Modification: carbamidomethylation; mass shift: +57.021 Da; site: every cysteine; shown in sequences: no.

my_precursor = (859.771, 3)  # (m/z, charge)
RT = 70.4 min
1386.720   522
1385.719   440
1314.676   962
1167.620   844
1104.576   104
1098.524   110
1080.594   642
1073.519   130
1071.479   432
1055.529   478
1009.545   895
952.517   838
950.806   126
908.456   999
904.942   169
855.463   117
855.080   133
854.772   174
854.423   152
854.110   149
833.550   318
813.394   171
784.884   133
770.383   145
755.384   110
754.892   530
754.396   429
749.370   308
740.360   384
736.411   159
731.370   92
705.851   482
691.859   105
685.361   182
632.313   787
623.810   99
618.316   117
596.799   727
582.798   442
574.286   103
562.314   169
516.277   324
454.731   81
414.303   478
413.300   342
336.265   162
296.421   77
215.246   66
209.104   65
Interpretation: ERSLLHGDFHAFSAGPGLFSYIR (very strong)
Elemental formula: C119H173N33O32; Share of listed intensity explained: 65%; Backbone bonds with an ion: 11 of 22; Protein's organism: Homo sapiens; Order not fixed by the main ion series: E1-H6, G7-D8, G17-L18, F19-R23
Peaks accounted for:
* 685.361 = y5+
* 855.463 = y7+
* 952.517 = y8+
* 1009.545 = y9+
* 1080.594 = y10+
* 1167.620 = y11+
* 1314.676 = y12+
* 1385.719 = y13+
* 736.411 = b6+
* 908.456 = b8+
* 454.731 = b8++
* 1055.529 = b9+
* 596.799 = b10++
* 632.313 = b11++
* 705.851 = b12++
* 749.370 = b13++
* 784.884 = b14++
* 813.394 = b15++
* 623.810 = b11-NH3++
* 740.360 = b13-H2O++
* 854.110 = precursor-NH3+++
* 209.104 = internal-HA
* 1386.720 = y13+ 13C

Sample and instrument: The sample was sourced from Homo sapiens. Sample conditions: strain: U2OS; extract: His10-SUMO-2 conjugate purification (denaturing). Enzyme used for proteolysis: trypsin. Fragmentation | HCD.